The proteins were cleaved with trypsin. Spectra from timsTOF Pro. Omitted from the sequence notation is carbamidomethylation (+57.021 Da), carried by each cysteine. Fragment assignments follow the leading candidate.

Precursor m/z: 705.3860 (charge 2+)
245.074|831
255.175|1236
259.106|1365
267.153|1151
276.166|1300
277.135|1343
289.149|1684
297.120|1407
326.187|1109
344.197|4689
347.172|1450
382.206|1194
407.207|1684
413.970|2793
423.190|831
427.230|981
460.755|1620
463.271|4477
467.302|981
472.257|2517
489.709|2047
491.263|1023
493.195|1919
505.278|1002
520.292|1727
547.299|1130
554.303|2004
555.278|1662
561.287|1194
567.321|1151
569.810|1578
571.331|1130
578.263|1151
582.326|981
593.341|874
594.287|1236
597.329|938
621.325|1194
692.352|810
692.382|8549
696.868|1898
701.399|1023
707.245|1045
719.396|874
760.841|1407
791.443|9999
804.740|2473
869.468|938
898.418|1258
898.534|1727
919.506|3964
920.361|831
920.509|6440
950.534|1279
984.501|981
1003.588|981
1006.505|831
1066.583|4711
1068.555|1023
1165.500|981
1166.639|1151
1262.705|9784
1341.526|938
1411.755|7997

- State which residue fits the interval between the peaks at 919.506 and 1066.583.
  Gap: 147.077 | Match: phenylalanine (F) | Residue mass: 147.068

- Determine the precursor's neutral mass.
  Neutral mass = 2 × (m/z − 1.00728) = 1408.757 Da.

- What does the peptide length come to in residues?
  Number of residues: 12.

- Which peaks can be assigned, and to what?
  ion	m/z
y3	407.207
y4	520.292
y6	692.382
y7	791.443
y8	919.506
y9	1066.583
y11	1262.705
b3	344.197
b4	491.263
b3-H2O	326.187
a4	463.271
parent-NH3++	696.868
internal PVFQ	472.257

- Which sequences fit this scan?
  FPVFQVTAITMR
ID confidence: almost certain, 99%